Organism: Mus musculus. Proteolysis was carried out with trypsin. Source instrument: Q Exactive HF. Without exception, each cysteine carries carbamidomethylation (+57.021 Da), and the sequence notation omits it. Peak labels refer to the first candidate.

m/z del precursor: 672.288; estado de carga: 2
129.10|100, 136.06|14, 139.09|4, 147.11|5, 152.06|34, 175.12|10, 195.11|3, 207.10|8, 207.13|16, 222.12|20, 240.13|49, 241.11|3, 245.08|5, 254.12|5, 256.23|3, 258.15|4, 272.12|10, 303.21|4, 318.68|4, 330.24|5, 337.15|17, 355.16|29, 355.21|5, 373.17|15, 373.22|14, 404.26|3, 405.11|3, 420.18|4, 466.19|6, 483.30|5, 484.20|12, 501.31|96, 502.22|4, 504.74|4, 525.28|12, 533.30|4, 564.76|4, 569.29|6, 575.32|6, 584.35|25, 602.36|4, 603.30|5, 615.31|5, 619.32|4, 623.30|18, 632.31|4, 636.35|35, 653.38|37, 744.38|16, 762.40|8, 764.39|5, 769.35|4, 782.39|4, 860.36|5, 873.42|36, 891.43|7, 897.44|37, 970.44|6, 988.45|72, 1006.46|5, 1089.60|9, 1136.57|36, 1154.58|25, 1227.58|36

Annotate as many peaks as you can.
mz,ion
147.11,y(1) +K
303.21,y(2) +R
404.26,y(3) +T
501.31,y(4) +P
258.15,b(2) +EK
373.17,b(3) +D
502.22,b(4) +E
129.10,y(1)-H2O
483.30,y(4)-H2O
584.35,y(5)-H3PO4
744.38,y(6)-H3PO4
873.42,y(7)-H3PO4
988.45,y(8)-H3PO4
240.13,b(2)-H2O
241.11,b(2)-NH3
355.16,b(3)-H2O
484.20,b(4)-H2O
623.30,prec-H3PO4^2+
405.11,internal DEC

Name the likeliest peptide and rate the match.
EKDECT[Phospho]PTRK [very high]

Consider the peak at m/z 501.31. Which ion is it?
The identity of the m/z 501.31 peak is y(4): the last 4 residues (PTRK), charge 1+.

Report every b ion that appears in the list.
b2, b3 and b4.